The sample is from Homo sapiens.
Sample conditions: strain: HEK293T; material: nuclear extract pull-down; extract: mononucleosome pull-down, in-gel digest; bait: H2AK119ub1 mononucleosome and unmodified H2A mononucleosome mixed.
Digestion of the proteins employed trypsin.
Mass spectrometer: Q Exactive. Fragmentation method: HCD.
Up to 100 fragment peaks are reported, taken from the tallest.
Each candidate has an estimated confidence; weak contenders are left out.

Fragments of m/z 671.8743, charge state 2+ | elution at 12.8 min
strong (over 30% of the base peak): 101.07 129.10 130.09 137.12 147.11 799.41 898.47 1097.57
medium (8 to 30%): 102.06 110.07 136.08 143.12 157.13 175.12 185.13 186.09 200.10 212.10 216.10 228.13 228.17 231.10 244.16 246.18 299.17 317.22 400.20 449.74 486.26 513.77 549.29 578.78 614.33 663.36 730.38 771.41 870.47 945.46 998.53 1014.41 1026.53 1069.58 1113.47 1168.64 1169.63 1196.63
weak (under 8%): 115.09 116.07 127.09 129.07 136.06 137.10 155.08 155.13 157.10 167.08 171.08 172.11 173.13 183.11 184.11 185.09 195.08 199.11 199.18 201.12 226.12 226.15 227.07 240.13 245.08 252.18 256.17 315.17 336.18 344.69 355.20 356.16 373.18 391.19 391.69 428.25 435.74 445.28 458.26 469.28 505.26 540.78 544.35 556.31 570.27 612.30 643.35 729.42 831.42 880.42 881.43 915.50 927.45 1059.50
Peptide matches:
#1 SREIQGQVQAVK 98%
Modified residues: none
Molecular formula: C56H99N19O19
Calculated mass: 1341.7365 Da
Mass error: -1.8 ppm
Explained intensity: 64%
Bond coverage: 9 of 11
From protein: N-acetyltransferase ESCO1 (ESCO1, Q5FWF5)
Location: 138-149
Organism: Homo sapiens
Precursor neutral mass: 1341.734 Da
Residues whose order the peaks leave open: S1-E3
Fragment matches: immonium Q (101.07) | immonium E (102.06) | y1-H2O (129.10) | y1-NH3 (130.09) | y1 (147.11) | internal QA-CO (172.11) | internal QG (186.09) | internal QA (200.10) | internal QV (228.13) | y2-H2O (228.17) | y2 (246.18) | internal IQG (299.17) | y3 (317.22) | b6²⁺ (336.18) | b3-NH3 (356.16) | b3 (373.18) | b7-NH3²⁺ (391.69) | b7²⁺ (400.20) | y4-NH3 (428.25) | y4 (445.28) | b8²⁺ (449.74) | b4 (486.26) | b9-NH3²⁺ (505.26) | b9²⁺ (513.77) | b10-NH3²⁺ (540.78) | y5 (544.35) | b10²⁺ (549.29) | b5 (614.33) | p-NH3²⁺ (663.36) | y7 (729.42) | a7 (771.41) | b7 (799.41) | a8 (870.47) | b8 (898.47) | a9 (998.53) | b9 (1026.53) | a10 (1069.58) | b10 (1097.57) | a11 (1168.64) | b11 (1196.63)